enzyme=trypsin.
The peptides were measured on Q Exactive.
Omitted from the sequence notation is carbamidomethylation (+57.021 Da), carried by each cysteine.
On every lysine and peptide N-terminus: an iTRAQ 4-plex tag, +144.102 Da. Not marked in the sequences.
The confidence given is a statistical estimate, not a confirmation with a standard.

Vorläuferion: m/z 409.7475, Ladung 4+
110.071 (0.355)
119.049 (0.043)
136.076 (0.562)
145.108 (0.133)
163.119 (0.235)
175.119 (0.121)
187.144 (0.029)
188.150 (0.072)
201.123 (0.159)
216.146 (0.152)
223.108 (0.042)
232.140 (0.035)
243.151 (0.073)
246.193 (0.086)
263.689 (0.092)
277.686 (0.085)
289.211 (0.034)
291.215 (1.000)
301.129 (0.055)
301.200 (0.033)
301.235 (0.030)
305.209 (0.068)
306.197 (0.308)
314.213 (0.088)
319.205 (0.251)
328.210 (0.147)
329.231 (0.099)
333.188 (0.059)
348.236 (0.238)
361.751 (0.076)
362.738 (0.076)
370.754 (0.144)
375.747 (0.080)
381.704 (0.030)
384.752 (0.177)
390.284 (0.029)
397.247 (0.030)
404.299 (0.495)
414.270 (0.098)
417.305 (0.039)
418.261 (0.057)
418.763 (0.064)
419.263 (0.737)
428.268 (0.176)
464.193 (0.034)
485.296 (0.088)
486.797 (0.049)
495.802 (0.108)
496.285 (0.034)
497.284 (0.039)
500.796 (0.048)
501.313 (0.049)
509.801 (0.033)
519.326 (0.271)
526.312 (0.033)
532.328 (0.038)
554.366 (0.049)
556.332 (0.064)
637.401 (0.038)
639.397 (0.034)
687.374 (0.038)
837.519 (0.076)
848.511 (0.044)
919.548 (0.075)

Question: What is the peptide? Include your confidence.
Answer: KHTLSYVDIK
Chance of being right: 90%
Alternatives: none found

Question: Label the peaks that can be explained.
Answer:
* 291.215 = y1
* 419.263 = b5-H2O^2
* 136.076 = imm Y
* 404.299 = y2
* 110.071 = imm H
* 519.326 = y3
* 319.205 = b3-H2O^2
* 384.752 = b4^2
* 428.268 = b5^2
* 201.123 = internal LS
* 328.210 = b3^2
* 145.108 = tag ion
* 277.686 = b2^2
* 375.747 = b4-H2O^2
* 837.519 = b5-H2O
* 554.366 = b2
* 501.313 = y3-H2O
* 500.796 = b6-H2O^2
* 417.305 = b1
* 637.401 = b3-H2O
* 509.801 = b6^2